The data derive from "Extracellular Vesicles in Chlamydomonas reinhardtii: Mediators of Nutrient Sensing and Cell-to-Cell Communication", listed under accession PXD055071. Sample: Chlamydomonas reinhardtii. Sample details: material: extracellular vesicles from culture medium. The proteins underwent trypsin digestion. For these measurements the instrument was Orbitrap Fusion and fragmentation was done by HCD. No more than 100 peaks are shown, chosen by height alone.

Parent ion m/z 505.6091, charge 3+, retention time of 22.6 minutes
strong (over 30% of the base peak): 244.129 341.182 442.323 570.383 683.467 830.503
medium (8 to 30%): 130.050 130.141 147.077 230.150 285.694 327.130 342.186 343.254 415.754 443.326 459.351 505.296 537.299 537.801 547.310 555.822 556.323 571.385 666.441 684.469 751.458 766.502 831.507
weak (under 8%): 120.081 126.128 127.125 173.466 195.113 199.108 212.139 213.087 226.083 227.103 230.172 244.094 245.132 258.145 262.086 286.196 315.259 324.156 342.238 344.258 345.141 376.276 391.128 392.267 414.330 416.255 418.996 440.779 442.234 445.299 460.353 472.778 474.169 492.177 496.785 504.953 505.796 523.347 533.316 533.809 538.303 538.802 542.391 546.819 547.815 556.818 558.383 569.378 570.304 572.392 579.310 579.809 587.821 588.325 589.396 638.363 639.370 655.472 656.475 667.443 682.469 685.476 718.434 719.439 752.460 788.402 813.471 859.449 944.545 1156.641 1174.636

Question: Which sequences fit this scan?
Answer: (+229.16)-LVQLM(+15.99)NETPPQ (prob. 99%)

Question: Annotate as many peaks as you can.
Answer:
  126.128 reporter
  127.125 reporter
  130.141 reporter
  147.077 y1
  195.113 internal PP
  199.108 internal TP
  226.083 internal NE-H2O
  227.103 y2-NH3
  230.172 cleaved tag
  244.094 internal NE
  244.129 y2
  245.132 y2 isotope
  262.086 internal M(+15.99)N
  315.259 a1
  324.156 y3-NH3
  327.130 internal NET-H2O
  341.182 y3
  342.186 y3 isotope
  343.254 b1
  344.258 b1 isotope
  345.141 internal NET
  391.128 internal M(+15.99)NE
  414.330 a2
  442.234 y4
  442.323 b2
  443.326 b2 isotope
  492.177 internal M(+15.99)NET
  542.391 a3
  570.383 b3
  571.385 b3 isotope
  572.392 b3 2nd isotope
  655.472 a4
  656.475 a4 isotope
  666.441 b4-NH3
  667.443 b4-NH3 isotope
  683.467 b4
  684.469 b4 isotope
  685.476 b4 2nd isotope
  766.502 b5-CH4SO
  813.471 b5-NH3
  830.503 b5
  831.507 b5 isotope
  944.545 b6
  1174.636 b8

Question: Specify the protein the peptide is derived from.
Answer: Polycystin cation channel PKD1/PKD2 domain-containing protein (CHLRE_17g715300v5, A0A2K3CPX6), residues 1634 to 1644 (not unique: other genes encoding it, 1).